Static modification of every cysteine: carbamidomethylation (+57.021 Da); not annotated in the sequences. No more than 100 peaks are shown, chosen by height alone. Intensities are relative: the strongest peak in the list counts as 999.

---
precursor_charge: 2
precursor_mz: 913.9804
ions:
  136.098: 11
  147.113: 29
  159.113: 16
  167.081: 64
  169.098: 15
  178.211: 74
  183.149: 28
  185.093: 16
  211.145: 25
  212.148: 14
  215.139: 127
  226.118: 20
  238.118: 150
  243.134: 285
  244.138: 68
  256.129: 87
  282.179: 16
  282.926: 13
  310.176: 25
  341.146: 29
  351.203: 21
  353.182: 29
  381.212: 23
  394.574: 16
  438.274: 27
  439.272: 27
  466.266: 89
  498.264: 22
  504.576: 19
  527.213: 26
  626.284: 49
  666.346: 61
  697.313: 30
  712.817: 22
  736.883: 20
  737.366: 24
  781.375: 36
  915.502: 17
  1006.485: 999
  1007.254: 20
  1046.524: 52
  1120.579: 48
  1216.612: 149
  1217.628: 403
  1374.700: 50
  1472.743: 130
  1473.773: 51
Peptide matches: {"LEIPSAPIPQDGEVAYK": "very strong, 99%"}
Monoisotopic mass: 1825.9462 Da
Precursor error: +0.0 ppm
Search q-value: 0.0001
Neutral mass: 1825.946 Da
Order not shown by the fragments: L1-E2, I3-P4, S5-A6, P7-I8, P9-Q10, G12-V14
Annotation:
147.113 → y(1)
167.081 → PS-H2O internal
169.098 → AP internal
183.149 → IP-CO internal
185.093 → PS internal
211.145 → IP internal
215.139 → a(2)
226.118 → PQ internal
238.118 → PSA-H2O internal
243.134 → b(2)
244.138 → b(2) isotope
256.129 → PSA internal
282.179 → API internal
310.176 → y(2)
341.146 → PQD internal
353.182 → PSAP internal
381.212 → y(3)
466.266 → PSAPI internal
527.213 → PQDGE internal
666.346 → y(6)
781.375 → y(7)
1006.485 → y(9)
1216.612 → y(11)
1374.700 → y(13)

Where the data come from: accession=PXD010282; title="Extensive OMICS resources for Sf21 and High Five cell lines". Species in the dataset: Spodoptera frugiperda and Trichoplusia ni. Conditions of this sample: strain: High Five; material: cells; extract: tryptic peptides, high pH reversed-phase prefractionated; method: MaxQuant Andromeda peak list, HCD FTMS. Peptides were generated by digestion with trypsin. Charge deconvolution was applied to those fragments whose charge was readable.